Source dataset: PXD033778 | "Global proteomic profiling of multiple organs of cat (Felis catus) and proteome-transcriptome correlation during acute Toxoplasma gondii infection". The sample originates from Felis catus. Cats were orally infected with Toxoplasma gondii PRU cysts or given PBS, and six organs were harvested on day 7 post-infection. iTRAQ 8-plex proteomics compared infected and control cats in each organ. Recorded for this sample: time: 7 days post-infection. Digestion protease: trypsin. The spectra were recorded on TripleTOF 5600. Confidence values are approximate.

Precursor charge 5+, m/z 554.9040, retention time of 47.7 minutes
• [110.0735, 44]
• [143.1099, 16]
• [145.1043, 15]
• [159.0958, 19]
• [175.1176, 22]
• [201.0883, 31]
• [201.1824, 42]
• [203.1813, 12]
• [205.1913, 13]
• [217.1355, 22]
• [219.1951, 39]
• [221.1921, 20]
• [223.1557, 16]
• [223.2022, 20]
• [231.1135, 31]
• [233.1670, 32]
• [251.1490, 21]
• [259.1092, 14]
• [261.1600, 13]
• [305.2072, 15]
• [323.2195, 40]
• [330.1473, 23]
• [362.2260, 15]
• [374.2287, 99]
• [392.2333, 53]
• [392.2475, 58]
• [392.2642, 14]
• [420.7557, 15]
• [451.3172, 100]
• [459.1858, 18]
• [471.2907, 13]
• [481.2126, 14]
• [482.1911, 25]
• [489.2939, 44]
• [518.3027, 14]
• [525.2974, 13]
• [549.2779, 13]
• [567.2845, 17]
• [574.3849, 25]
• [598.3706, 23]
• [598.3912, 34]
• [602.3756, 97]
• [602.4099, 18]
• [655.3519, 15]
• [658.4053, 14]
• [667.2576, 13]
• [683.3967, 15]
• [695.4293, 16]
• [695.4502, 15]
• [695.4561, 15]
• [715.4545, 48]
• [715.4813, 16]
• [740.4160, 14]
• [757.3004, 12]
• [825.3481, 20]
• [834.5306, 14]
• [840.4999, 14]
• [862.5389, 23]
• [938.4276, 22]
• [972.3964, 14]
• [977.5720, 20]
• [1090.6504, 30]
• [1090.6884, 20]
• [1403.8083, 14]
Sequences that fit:
* (+304.21)-SPIIFIGTGEHIDDFEPFK(+304.21) [fairly confident]
Modifications: an iTRAQ 8-plex tag on the N-terminus and an iTRAQ 8-plex tag on K19
Formula: C116[13C]14H196N28[15N]2O36
Calculated mass: 2769.4839 Da
Precursor mass error: -0.1 ppm
Intensity explained: 32%
Protein match: Signal recognition particle 54 kDa protein (SRP54, A0ABI7X0U8)
Observed mass: 2769.484 Da
Fragment assignments:
110.0735	imm(H)
392.2475	b(1)
451.3172	y(1)
471.2907	b(2)-H2O
489.2939	b(2)
574.3849	a(3)
598.3912	y(2)
602.3756	b(3)
695.4293	y(3)
715.4545	b(4)
834.5306	a(5)
862.5389	b(5)